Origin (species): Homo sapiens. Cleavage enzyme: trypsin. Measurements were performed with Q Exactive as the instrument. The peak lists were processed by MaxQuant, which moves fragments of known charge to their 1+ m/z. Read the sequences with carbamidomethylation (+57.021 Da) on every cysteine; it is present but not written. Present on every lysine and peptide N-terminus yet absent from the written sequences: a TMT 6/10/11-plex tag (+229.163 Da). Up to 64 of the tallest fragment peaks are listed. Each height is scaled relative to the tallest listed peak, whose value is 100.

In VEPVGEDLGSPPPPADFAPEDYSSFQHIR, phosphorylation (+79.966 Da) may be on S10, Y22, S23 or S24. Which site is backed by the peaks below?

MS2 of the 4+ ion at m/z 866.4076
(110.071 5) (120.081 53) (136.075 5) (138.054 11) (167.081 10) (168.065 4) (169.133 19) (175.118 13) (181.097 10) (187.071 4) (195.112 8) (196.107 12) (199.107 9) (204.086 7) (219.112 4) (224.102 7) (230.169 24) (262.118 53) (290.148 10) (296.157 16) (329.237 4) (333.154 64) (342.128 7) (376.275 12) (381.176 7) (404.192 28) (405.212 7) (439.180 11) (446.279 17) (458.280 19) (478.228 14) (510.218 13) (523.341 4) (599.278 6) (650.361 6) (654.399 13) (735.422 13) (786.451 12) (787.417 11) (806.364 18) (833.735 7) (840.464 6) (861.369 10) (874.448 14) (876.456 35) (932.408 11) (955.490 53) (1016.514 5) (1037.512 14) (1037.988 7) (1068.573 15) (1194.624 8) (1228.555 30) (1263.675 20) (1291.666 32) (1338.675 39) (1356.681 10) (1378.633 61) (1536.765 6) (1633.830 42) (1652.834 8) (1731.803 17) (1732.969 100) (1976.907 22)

Modified at S10: VEPVGEDLGS(ph)PPPPADFAPEDYSSFQHIR. The site that agrees with y8 at 1037.512, y11 at 1378.633 and y17 at 1976.907 is S10 and not Y22. Take y7 at 874.448, y11 at 1378.633 and y17 at 1976.907: this evidence fits S10 and not S23. Compatible with y7 at 874.448, y11 at 1378.633 and y17 at 1976.907: S10. Not compatible: S24.

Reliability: 99%
Peak identities: 175.118 y1; 787.417 y6; 874.448 y7; 1037.512 y8; 1378.633 y11; 1976.907 y17; 329.237 b1; 458.280 b2; 654.399 b4; 840.464 b6; 955.490 b7; 1068.573 b8; 1194.624 b10-H3PO4; 1291.666 b11-H3PO4; 1731.803 prec++; 342.128 PED internal; 381.176 PPAD internal; 478.228 PPPAD internal; 599.278 PPADFA internal; 110.071 immonium H; 120.081 immonium F; 136.075 immonium Y; 230.169 intact tag